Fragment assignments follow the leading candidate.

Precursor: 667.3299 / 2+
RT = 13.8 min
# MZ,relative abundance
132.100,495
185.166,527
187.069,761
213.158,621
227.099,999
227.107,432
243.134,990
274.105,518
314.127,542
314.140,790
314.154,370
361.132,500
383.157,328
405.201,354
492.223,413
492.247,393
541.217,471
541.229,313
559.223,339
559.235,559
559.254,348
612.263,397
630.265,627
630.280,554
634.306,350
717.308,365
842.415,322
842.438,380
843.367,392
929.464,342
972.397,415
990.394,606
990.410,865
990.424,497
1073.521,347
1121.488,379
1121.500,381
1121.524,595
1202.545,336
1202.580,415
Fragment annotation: {"132.100": "y1 +L", "405.201": "y4 +SGE", "492.223": "y5 +S", "634.306": "y7 +AA", "1121.500": "y12", "213.158": "b2 +LV", "842.415": "b9", "929.464": "b10 +S", "1073.521": "b12 +SG", "1202.545": "b13 +E", "243.134": "y2-18", "185.166": "a2", "274.105": "internal SGE", "361.132": "internal SSGE", "559.235": "internal PESSSA"}
Leading candidate: LVPESSSAASSGEL
Confidence: very likely, 90%
Calculated monoisotopic mass: 1332.6409 Da | Precursor error: +3.3 ppm | Backbone bonds with an ion: 6 of 13 | Source protein: Golgi reassembly-stacking protein 2 (GORASP2, Q9H8Y8) | Protein positions: 370-383 | Protein's organism: Homo sapiens | Order not shown by the fragments: L1-V2, P3-S7, S11-G12

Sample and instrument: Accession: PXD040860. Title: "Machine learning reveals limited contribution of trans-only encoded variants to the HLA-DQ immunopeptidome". Sample from Homo sapiens. HLA-DQ affinity purification with SPVL3 antibody from cell pellets, acid elution, offline C18 RP-HPLC fractionation at pH 2 (2-min fractions), with iRT peptides added; nanoLC C18 gradient, TripleTOF 5600, positive mode IDA with CID. Experimental condition: run type: fraction series; strain: IHW09090; material: HLA-homozygous B lymphoblastoid cells; medium: RPMI with 15% fetal bovine serum and sodium pyruvate; extract: HLA-DQ-bound peptides (SPVL3 antibody affinity eluate); fraction: RP-HPLC fraction 18. The analysis was done without digesting the sample with a protease. Recorded on TripleTOF 5600.